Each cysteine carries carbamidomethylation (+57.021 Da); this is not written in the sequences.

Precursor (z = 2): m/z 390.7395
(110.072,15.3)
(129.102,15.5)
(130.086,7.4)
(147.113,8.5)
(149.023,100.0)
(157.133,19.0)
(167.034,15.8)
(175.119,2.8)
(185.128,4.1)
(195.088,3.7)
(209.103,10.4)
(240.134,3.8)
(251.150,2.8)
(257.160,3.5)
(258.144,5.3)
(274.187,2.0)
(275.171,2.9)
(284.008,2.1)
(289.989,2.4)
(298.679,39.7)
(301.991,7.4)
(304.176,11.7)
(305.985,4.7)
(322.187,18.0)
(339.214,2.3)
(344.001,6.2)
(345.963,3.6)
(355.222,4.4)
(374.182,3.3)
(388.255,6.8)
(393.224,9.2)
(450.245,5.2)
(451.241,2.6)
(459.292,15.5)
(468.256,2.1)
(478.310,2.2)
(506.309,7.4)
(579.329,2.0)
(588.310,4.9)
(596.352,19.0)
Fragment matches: 147.113 = y1 +K, 275.171 = y2 +Q, 388.255 = y3 +L, 459.292 = y4 +A, 596.352 = y5 +H, 298.679 = y5 2+, 355.222 = y6 2+ +L, 185.128 = b2 +AL, 322.187 = b3 +H, 393.224 = b4 +A, 506.309 = b5 +L, 129.102 = y1-H2O, 130.086 = y1-NH3, 257.160 = y2-H2O, 258.144 = y2-NH3, 579.329 = y5-NH3, 304.176 = b3-H2O, 157.133 = a2, 478.310 = a5, 209.103 = internal HA, 251.150 = internal LH, 450.245 = internal HALQ, 110.072 = imm(H)
Proposed peptide: ALHALQK
Match probability: 0.99
Modified residues: none | Monoisotopic mass: 779.4654 Da | Mass error: -1.2 ppm | Share of listed intensity explained: 58% | Protein: Protein AF-17 (MLLT6, P55198) | Position in protein: 725-731 | Organism: Homo sapiens | Precursor neutral mass: 779.464 Da | Order not fixed by the main ion series: none

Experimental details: Sample organism: Homo sapiens. The digestion used trypsin. Fragmentation: HCD.